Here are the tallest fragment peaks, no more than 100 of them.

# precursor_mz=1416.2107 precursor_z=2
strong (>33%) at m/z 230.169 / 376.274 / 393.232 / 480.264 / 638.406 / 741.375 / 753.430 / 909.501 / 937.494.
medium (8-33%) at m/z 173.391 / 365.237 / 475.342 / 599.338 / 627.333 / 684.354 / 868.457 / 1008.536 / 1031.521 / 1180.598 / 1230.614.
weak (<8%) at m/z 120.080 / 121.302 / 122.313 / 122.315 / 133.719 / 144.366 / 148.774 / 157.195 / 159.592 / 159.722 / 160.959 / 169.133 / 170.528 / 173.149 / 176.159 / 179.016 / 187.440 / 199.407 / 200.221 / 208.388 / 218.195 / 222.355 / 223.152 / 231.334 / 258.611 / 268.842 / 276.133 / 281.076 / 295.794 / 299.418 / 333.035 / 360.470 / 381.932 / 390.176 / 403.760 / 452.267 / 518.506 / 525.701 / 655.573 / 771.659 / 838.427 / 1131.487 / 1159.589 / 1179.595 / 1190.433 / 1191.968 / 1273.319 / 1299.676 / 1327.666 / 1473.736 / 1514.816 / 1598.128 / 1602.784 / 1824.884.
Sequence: [TMT6plex]-YSFGGPVAGNFFQAQYDDYVK[TMT6plex]
ID confidence: very high, 99%
Lower-ranked matches: none in contention
Modifications: a TMT 6/10/11-plex tag on the N-terminus and a TMT 6/10/11-plex tag on K21 | Elemental formula: C128[13C]8H189N27[15N]2O37 | Calculated monoisotopic mass: 2830.4008 Da | Precursor error: +2.1 ppm | Backbone bonds with an ion: 18 of 20 | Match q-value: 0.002
Fragment matches: 230.169 -> intact tag | 376.274 -> y1 | 638.406 -> y3 | 741.375 -> b5 | 393.232 -> b1 | 909.501 -> a7 | 480.264 -> b2 | 937.494 -> b7 | 753.430 -> y4 | 627.333 -> b3 | 599.338 -> a3 | 1008.536 -> b8 | 684.354 -> b4 | 475.342 -> y2 | 365.237 -> a1 | 868.457 -> y5 | 1230.614 -> y8 | 1031.521 -> y6 | 838.427 -> b6 | 452.267 -> a2 | 1179.595 -> b10 | 1159.589 -> y7 | 1473.736 -> b12 | 390.176 -> int(AGNF) | 276.133 -> int(FQ) | 120.080 -> Imm-F

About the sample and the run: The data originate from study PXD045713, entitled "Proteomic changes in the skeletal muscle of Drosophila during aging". organism=Drosophila melanogaster. The sample: run type: fraction series; strain: w1118; material: thorax (skeletal muscle), male; mixed conditions: age 1 week and 8 weeks; fraction: 3. Protease for the digest: trypsin. Data were collected with HCD fragmentation on Orbitrap Fusion.